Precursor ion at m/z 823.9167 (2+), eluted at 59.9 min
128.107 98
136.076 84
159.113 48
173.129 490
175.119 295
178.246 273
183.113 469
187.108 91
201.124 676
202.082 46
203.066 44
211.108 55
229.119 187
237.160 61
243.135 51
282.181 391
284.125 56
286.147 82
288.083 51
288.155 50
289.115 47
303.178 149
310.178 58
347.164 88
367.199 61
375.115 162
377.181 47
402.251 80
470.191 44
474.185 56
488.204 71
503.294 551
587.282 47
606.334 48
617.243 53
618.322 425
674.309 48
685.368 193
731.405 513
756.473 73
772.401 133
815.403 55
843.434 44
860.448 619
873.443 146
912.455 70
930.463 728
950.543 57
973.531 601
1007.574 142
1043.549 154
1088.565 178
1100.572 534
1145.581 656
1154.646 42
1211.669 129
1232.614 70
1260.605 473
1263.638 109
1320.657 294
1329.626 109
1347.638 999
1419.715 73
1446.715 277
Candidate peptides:
1. VTVSDGDLEIDTVQR (prob. 99%)
Modifications: none
Calculated monoisotopic mass: 1645.8159 Da
Mass error: +1.8 ppm
Explained intensity: 66%
Bond coverage: 13 of 14
From protein: Copper amine oxidase-like protein (Moth_2343, Q2RG10)
Location: 531-545
Taxon: Moorella thermoacetica
Neutral mass: 1645.819 Da
Stretches of unproven order: V1-T2
Peak annotations: 159.11 internal VS-28, 173.13 a2, 175.12 y1, 183.11 b2-18, 187.11 internal VS, 201.12 b2, 203.07 internal SD, 229.12 internal DL, 243.14 internal LE, 282.18 b3-18, 288.08 internal DGD, 288.16 internal TVS, 303.18 y2, 375.12 internal SDGD, 402.25 y3, 503.29 y4, 618.32 y5, 731.41 y6, 815.40 precursor-17(2+), 860.45 y7, 973.53 y8, 1088.57 y9, 1145.58 y10, 1260.61 y11, 1329.63 y12-18, 1347.64 y12, 1446.72 y13

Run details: organism=Moorella thermoacetica ATCC 39073. Sample details: strain: ATCC 39073. The digestion used trypsin. Instrument: Orbitrap Fusion Lumos, HCD.